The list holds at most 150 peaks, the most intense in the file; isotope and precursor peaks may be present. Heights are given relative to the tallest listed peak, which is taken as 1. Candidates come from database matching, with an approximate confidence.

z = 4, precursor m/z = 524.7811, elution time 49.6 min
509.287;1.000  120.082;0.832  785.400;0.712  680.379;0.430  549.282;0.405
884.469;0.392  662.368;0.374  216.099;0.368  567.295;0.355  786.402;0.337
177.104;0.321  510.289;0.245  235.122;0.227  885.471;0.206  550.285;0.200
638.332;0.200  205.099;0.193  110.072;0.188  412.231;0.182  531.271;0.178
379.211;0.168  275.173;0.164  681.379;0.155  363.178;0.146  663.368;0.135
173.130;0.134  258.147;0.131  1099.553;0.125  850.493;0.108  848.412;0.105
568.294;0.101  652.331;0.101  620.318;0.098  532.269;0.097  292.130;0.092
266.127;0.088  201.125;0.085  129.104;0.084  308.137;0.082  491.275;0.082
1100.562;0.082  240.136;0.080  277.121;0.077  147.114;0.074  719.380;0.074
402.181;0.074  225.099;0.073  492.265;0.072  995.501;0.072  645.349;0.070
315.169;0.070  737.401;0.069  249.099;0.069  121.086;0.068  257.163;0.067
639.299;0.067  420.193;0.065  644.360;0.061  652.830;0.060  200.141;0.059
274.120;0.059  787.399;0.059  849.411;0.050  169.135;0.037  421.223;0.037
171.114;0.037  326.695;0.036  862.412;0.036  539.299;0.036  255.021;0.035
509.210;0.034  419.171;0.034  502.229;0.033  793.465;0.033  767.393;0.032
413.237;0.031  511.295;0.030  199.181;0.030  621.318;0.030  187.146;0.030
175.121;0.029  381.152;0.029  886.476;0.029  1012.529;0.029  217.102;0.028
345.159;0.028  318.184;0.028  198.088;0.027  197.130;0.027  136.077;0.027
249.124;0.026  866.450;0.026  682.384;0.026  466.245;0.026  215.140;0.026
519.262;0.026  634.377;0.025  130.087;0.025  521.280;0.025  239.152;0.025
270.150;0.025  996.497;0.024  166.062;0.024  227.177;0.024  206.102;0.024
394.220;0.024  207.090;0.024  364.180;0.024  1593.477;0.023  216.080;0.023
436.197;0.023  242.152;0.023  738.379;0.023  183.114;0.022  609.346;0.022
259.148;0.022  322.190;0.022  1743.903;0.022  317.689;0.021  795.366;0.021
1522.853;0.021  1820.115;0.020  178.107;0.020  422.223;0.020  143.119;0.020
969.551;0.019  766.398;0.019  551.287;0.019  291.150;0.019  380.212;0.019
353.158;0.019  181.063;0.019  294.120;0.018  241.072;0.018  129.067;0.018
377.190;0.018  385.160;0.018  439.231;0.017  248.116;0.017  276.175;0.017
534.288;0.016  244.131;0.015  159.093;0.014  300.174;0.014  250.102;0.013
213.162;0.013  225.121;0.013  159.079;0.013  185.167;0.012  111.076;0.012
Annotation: [(147.11, "y1 +K"), (275.17, "y2 +Q"), (412.23, "y3 +H"), (509.29, "y4 +P"), (638.33, "y5 +E"), (785.40, "y6 +F"), (884.47, "y7 +V"), (1012.53, "y8 +Q"), (1099.55, "y9 +S"), (652.33, "y11^2+ +GF"), (242.15, "b2 +IQ"), (379.21, "b3 +H"), (466.25, "b4 +S"), (567.30, "b5 +T"), (680.38, "b6 +I"), (793.47, "b7 +I"), (850.49, "b8 +G"), (129.10, "y1-H2O"), (130.09, "y1-NH3"), (257.16, "y2-H2O"), (258.15, "y2-NH3"), (394.22, "y3-H2O"), (491.28, "y4-H2O"), (492.27, "y4-NH3"), (620.32, "y5-H2O"), (767.39, "y6-H2O"), (866.45, "y7-H2O"), (995.50, "y8-NH3"), (549.28, "b5-H2O"), (662.37, "b6-H2O"), (534.29, "b10-NH3^2+"), (539.30, "a5"), (143.12, "internal IG-CO"), (171.11, "internal IG"), (177.10, "internal GF-CO"), (187.15, "internal TI-CO"), (197.13, "internal TI-H2O"), (198.09, "internal SQ-H2O"), (199.18, "internal II-CO"), (205.10, "internal GF"), (207.09, "internal HS-H2O"), (215.14, "internal TI"), (216.10, "internal SQ"), (225.10, "internal HS"), (227.18, "internal II"), (235.12, "internal PH"), (249.12, "internal FE-CO"), (266.13, "internal QH"), (274.12, "internal GFS-H2O"), (277.12, "internal FE"), (292.13, "internal GFS"), (315.17, "internal SQV"), (318.18, "internal IGF"), (353.16, "internal QHS"), (363.18, "internal PHQ"), (420.19, "internal GFSQ"), (439.23, "internal HSTI"), (110.07, "imm. H"), (120.08, "imm. F"), (111.08, "imm. H 13C"), (121.09, "imm. F 13C"), (178.11, "internal GF-CO 13C"), (206.10, "internal GF 13C"), (217.10, "internal SQ 13C"), (259.15, "y2-NH3 13C"), (276.18, "y2 13C"), (364.18, "internal PHQ 13C"), (380.21, "b3 13C"), (413.24, "y3 13C"), (510.29, "y4 13C"), (511.30, "y4 13C2"), (550.29, "b5-H2O 13C"), (551.29, "b5-H2O 13C2"), (568.29, "b5 13C"), (621.32, "y5-H2O 13C"), (652.83, "y11^2+ 13C"), (663.37, "b6-H2O 13C"), (681.38, "b6 13C"), (682.38, "b6 13C2"), (786.40, "y6 13C"), (787.40, "y6 13C2"), (885.47, "y7 13C"), (886.48, "y7 13C2"), (996.50, "y8-NH3 13C"), (1100.56, "y9 13C")]
Candidates: {"IQHSTIIGFSQVFEPHQK": "99%"}
Elemental formula: C96H146N26O27; Calculated monoisotopic mass: 2095.0851 Da; Mass error: +4.9 ppm; Matched intensity: 81%; Bond coverage: 16 of 17; Source protein: Interleukin-17 receptor B (IL17RB, Q9NRM6); Protein's organism: Homo sapiens; Neutral mass: 2095.095 Da; Stretches of unproven order: I1-Q2

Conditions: Sample species: Homo sapiens. Fragmentation used: HCD.